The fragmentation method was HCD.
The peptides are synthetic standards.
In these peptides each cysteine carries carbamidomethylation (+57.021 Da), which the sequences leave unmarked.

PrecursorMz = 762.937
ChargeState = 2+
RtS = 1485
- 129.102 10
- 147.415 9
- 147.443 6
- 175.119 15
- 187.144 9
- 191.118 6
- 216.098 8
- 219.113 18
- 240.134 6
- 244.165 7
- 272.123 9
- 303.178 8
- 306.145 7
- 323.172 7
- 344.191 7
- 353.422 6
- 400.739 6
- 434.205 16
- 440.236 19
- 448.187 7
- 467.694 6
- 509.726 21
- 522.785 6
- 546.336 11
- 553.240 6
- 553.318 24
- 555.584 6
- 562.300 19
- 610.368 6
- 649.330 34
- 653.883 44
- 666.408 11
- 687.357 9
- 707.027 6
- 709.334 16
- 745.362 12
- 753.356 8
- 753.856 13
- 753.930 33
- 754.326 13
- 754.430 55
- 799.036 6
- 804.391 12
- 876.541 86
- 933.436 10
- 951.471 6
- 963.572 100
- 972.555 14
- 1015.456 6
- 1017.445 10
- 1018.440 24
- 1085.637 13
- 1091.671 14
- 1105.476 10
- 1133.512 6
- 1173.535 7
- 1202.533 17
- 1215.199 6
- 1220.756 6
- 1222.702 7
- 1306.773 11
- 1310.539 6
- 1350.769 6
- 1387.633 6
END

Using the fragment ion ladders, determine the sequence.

With m/z 762.937 and charge 2+, the precursor has a neutral mass of 1523.859 Da.

y series, reading in from the C-terminus, initial value water plus a proton (19.018):
y1 175.119: +156.101 = R
y2 303.178: +128.059 = Q
y3 440.236: +137.058 = H
y4 553.318: +113.082 = L/I
y5 666.408: +113.090 = L/I
y7 876.541: +210.133 = a gap that could be L/I + P
y8 963.572: +87.031 = S
y9 1091.671: +128.099 = K
y11 1306.773: +215.102 = a gap that could be N + T, or Q + S
Spacing between the final y ion and MH+: 218.09 = a gap that could be A + F

Series: b; read from: N-terminus; start: a proton (1.007):
b2 219.113: +218.106 = a gap that could be A + F
b3 306.145: +87.032 = S
b4 434.205: +128.060 = Q
b5 562.300: +128.095 = K
b6 649.330: +87.030 = S
b? 972.555: +323.225 = a gap that this step does not resolve
b? 1085.637: +113.082 = L/I
b? 1222.702: +137.065 = H
b? 1350.769: +128.067 = Q
Step from the last b ion to MH+ less water: 156.09 = R

From these steps alone: (218.106 Da)SQKS(210.133 Da)LLHQR. I and L are not distinguished.

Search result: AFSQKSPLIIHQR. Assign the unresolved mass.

The gap of 218.106 is AF, calculated 218.106.
The gap of 210.133 is PL, calculated 210.137.
The peptide's calculated mass is 1523.857 Da.

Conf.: firm, 99%
Annotation: y1 at 175.119 | a2 at 191.118 | internal SQ at 216.098 | b2 at 219.113 | y2 at 303.178 | b3 at 306.145 | internal SQK at 344.191 | b4 at 434.205 | y3 at 440.236 | y9^2 at 546.336 | y4 at 553.318 | b5 at 562.300 | y10^2 at 610.368 | b6 at 649.330 | y11^2 at 653.883 | y5 at 666.408 | precursor-H2O^2 at 753.930 | precursor-NH3^2 at 754.430 | y7 at 876.541 | y8 at 963.572 | b9 at 972.555 | b10 at 1085.637 | y9 at 1091.671 | b11 at 1222.702 | y11 at 1306.773 | b12 at 1350.769